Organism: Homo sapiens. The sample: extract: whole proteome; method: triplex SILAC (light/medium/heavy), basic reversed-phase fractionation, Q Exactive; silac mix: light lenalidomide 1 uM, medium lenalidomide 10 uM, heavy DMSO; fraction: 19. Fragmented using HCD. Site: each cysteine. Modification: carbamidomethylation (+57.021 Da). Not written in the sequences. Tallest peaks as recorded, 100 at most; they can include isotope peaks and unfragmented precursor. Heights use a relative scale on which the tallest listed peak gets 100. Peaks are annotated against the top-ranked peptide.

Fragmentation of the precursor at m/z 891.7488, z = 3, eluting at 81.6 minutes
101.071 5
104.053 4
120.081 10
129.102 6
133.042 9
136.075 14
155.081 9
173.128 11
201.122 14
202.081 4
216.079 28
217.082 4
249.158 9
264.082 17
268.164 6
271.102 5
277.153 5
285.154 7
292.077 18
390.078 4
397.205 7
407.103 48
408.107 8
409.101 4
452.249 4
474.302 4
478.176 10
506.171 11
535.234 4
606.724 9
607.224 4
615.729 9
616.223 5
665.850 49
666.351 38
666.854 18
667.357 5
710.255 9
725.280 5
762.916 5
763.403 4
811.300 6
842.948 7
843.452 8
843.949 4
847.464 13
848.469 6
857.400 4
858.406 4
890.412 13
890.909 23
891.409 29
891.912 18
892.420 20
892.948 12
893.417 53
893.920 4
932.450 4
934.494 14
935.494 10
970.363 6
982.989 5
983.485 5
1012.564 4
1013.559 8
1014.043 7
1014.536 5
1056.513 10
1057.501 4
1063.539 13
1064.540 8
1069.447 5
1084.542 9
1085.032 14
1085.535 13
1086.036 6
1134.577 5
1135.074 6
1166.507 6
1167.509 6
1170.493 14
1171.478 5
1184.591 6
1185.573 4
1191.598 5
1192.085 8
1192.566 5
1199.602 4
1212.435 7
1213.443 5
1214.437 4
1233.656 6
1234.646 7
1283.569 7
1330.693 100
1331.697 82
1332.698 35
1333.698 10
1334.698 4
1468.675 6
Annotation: y4 at 474.30, y7 at 847.46, y8 at 934.49, y9 at 1063.54, y11 at 1233.66, y12 at 1330.69, y12++ at 665.85, y20++ at 1084.54, y22++ at 1191.60, b2 at 292.08, b3 at 407.10, b4 at 506.17, b6 at 710.26, b7 at 811.30, y1-H2O at 129.10, b11-H2O at 1212.44, a1 at 133.04, a2 at 264.08, a4 at 478.18, internal-PG at 155.08, internal-SI-CO at 173.13, internal-SI at 201.12, internal-SN at 202.08, internal-ES at 217.08, internal-IPG at 268.16, internal-PGIE at 397.21, imm. Q at 101.07, imm. M at 104.05, imm. F at 120.08, b3 M+1 at 408.11, y12++ M+1 at 666.35, y12++ M+2 at 666.85, y12++ M+3 at 667.36, y7 M+1 at 848.47, y8 M+1 at 935.49, y9 M+1 at 1064.54, b11-H2O M+1 at 1213.44, b11-H2O M+2 at 1214.44, y12 M+1 at 1331.70, y12 M+2 at 1332.70, y12 M+3 at 1333.70
Candidate: CMDVGFTMSNSIPGIESPFEQAKK [99%]
Mods: only the fixed ones
Theoretical neutral mass: 2672.2284 Da
Share of listed intensity explained: 56%
From protein: X-ray repair cross-complementing protein 5 (XRCC5, P13010)
Protein's organism: Homo sapiens
Neutral mass: 2672.225 Da